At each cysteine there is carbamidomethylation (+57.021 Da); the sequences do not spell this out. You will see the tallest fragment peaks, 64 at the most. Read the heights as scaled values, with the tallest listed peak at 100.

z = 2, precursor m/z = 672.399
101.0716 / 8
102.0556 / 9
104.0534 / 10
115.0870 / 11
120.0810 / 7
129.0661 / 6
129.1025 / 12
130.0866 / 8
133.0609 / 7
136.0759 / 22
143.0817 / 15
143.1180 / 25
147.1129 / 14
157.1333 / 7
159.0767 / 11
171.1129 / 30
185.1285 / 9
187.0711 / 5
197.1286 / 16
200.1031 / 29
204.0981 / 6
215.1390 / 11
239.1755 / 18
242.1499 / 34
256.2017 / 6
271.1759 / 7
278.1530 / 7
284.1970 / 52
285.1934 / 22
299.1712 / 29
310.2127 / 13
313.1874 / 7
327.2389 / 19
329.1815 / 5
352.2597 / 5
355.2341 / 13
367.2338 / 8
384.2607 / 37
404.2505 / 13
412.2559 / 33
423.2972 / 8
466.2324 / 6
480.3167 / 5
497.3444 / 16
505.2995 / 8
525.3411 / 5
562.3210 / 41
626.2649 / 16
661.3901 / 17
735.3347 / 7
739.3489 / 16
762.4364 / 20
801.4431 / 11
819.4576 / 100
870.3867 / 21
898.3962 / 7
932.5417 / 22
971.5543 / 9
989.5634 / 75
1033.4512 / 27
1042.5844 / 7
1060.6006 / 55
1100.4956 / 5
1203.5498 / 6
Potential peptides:
1) LGIAGLGTVGTGTVK | very strong
Mods: none | Chemical formula: C59H106N16O19 | Monoisotopic mass: 1342.7820 Da | Explained intensity: 68% | Backbone bonds with an ion: 11 of 14 | Taxon: Paracoccus denitrificans
Fragment annotation: 147.1129 is y1 +K | 404.2505 is y4 +GTV | 505.2995 is y5 +T | 562.3210 is y6 +G | 661.3901 is y7 +V | 762.4364 is y8 +T | 819.4576 is y9 +G | 932.5417 is y10 +L | 989.5634 is y11 +G | 1060.6006 is y12 +A | 171.1129 is b2 +LG | 284.1970 is b3 +I | 355.2341 is b4 +A | 412.2559 is b5 +G | 525.3411 is b6 +L | 129.1025 is y1-H2O | 130.0866 is y1-NH3 | 801.4431 is y9-H2O | 971.5543 is y11-H2O | 1042.5844 is y12-H2O | 143.1180 is a2 | 256.2017 is a3 | 327.2389 is a4 | 384.2607 is a5 | 497.3444 is a6 | 101.0716 is int. AG-CO | 129.0661 is int. AG | 157.1333 is int. IA-CO | 159.0767 is int. GT | 185.1285 is int. IA | 242.1499 is int. GIA | 299.1712 is int. GIAG | 329.1815 is int. GLGT
Apparently also in the isolation window: AAGLYMICTMSK (2+), giving 143.0817 is b2 | 200.1031 is b3 | 313.1874 is b4 | 466.2324 is y4 | 626.2649 is y5 | 739.3489 is y6 | 870.3867 is y7 | 1033.4512 is y8

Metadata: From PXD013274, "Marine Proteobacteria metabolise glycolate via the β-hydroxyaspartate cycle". Taxonomy: Paracoccus denitrificans PD1222. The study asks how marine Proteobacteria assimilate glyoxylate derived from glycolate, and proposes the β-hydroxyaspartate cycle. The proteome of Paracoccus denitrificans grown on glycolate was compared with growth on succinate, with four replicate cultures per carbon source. Conditions of this sample: strain: PD1222; material: cells; time: mid-exponential phase; extract: SDS lysate, tryptic peptides (SP3). Digested with trypsin. Recorded on Q Exactive.